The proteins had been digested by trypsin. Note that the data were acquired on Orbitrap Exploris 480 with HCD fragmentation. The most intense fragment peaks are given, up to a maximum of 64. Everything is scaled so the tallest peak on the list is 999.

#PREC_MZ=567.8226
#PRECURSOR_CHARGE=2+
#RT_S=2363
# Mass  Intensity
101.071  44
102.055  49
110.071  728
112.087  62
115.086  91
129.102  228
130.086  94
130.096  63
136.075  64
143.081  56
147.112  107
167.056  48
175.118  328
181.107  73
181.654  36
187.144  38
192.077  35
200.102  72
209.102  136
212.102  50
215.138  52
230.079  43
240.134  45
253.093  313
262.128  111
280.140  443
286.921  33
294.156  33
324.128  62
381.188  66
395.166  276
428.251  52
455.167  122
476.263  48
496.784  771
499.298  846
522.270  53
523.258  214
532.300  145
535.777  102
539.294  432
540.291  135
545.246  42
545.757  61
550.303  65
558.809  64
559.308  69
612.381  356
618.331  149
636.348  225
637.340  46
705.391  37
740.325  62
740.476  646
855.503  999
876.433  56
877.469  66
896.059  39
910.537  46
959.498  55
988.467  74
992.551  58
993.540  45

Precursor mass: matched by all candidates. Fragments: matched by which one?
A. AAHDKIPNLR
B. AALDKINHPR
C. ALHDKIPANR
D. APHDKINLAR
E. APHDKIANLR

A, peptide AAHDKIPNLR.

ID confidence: 0.99
What each peak is: 110.071 [immonium H], 112.087 [immonium R-NH3], 115.086 [a2], 143.081 [b2], 175.118 [y1], 181.107 [int(AH-CO)], 209.102 [int(AH)], 212.102 [int(PN)], 253.093 [int(HD)], 262.128 [b3-H2O], 280.140 [b3], 324.128 [int(AHD)], 381.188 [int(HDK)], 395.166 [b4], 428.251 [y7²⁺], 496.784 [y8²⁺], 499.298 [y4], 523.258 [b5], 532.300 [y9²⁺], 559.308 [parent-NH3²⁺], 612.381 [y5], 618.331 [b6-H2O], 636.348 [b6], 740.476 [y6], 855.503 [y7]